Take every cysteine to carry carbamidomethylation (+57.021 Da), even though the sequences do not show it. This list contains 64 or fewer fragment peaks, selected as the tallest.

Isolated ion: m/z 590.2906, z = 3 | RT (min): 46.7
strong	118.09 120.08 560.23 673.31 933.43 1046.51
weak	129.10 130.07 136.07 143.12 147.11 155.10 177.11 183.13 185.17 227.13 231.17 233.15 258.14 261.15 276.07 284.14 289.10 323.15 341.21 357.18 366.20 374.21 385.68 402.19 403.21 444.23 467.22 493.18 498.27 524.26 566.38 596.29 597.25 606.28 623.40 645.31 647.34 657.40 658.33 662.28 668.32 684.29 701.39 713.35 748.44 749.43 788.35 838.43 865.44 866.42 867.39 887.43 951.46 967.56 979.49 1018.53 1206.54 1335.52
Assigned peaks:
| m/z | ion |
|---|---|
| 118.09 | y1 |
| 231.17 | y2 |
| 560.23 | b4 |
| 673.31 | b5 |
| 385.68 | b6^2 |
| 933.43 | b7 |
| 467.22 | b7^2 |
| 1046.51 | b8 |
| 1206.54 | b9 |
| 1018.53 | a8 |
| 289.10 | internal-CQ |
| 374.21 | internal-LPY |
| 402.19 | internal-ICQ |
| 120.08 | immonium F |
| 136.07 | immonium Y |
Leading candidate: CRDQLPYICQFGIV
Confidence: 0.99
Monoisotopic mass: 1767.8436 Da
Mass error: +3.6 ppm
Cleavages seen: 8 of 13
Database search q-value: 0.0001
Taxon: Homo sapiens
Measured neutral mass: 1767.850 Da
Order not shown by the fragments: C1-Q4, Q10-G12

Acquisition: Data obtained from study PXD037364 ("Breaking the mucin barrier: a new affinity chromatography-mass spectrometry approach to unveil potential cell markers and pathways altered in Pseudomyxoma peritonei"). The study covers Homo sapiens and Trypanosoma cruzi cruzi. The peptides come from proteins digested with trypsin. Data were collected on TripleTOF 6600.